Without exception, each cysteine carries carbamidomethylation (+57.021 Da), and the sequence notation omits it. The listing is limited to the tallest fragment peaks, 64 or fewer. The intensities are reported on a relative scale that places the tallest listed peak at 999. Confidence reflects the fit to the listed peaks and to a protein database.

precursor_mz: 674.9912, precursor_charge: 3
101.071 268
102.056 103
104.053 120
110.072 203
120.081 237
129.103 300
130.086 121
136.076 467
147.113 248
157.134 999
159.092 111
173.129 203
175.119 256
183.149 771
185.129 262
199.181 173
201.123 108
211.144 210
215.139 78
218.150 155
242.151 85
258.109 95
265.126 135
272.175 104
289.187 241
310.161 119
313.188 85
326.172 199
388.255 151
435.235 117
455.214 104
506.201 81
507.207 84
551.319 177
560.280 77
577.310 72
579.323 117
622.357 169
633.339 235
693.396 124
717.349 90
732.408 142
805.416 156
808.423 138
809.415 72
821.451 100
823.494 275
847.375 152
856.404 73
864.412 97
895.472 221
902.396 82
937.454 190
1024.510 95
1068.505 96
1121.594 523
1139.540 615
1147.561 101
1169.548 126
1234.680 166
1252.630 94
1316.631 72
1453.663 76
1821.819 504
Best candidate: AIQEAGHFTMEDAAYVAAK
Confidence: 99%
Monoisotopic mass: 2021.9517 Da; Explained intensity: 49%; From protein: propanoyl-CoA C-acyltransferase (Tb08.26A17.500, Q57XD5); Taxon: Trypanosoma brucei; Precursor neutral mass: 2021.952 Da; Order not shown by the fragments: A1-I2, E4-H7
Peak assignments:
101.071 268 "imm(Q)"
102.056 103 "imm(E)"
104.053 120 "imm(M)"
110.072 203 "imm(H)"
120.081 237 "imm(F)"
129.103 300 "y(1)-H2O"
130.086 121 "y(1)-NH3"
136.076 467 "imm(Y)"
147.113 248 "y(1)"
157.134 999 "a(2)"
159.092 111 "none"
173.129 203 "none"
175.119 256 "none"
183.149 771 "none"
185.129 262 "b(2)"
199.181 173 "none"
201.123 108 "y(2)-NH3"
211.144 210 "none"
215.139 78 "none"
218.150 155 "y(2)"
242.151 85 "int(IQ)"
258.109 95 "int(QE)"
265.126 135 "none"
272.175 104 "none"
289.187 241 "y(3)"
310.161 119 "none"
313.188 85 "b(3)"
326.172 199 "none"
388.255 151 "y(4)"
435.235 117 "none"
455.214 104 "none"
506.201 81 "none"
507.207 84 "none"
551.319 177 "y(5)"
560.280 77 "none"
577.310 72 "none"
579.323 117 "none"
622.357 169 "y(6)"
633.339 235 "none"
693.396 124 "y(7)"
717.349 90 "none"
732.408 142 "none"
805.416 156 "none"
808.423 138 "y(8)"
809.415 72 "none"
821.451 100 "none"
823.494 275 "none"
847.375 152 "y(16)-NH3++"
856.404 73 "none"
864.412 97 "none"
895.472 221 "none"
902.396 82 "none"
937.454 190 "y(9)"
1024.510 95 "none"
1068.505 96 "y(10)"
1121.594 523 "none"
1139.540 615 "none"
1147.561 101 "none"
1169.548 126 "y(11)"
1234.680 166 "none"
1252.630 94 "none"
1316.631 72 "y(12)"
1453.663 76 "none"
1821.819 504 "y(17)-NH3"

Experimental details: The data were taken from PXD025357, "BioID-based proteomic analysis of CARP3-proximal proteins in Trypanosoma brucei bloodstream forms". This sample is of Trypanosoma brucei origin. Conditions of this sample: material: cells; time: bloodstream form. Digestion enzyme: trypsin. Spectra were acquired on Q Exactive. Fragment peaks have been charge-reduced to 1+ wherever their charge could be determined.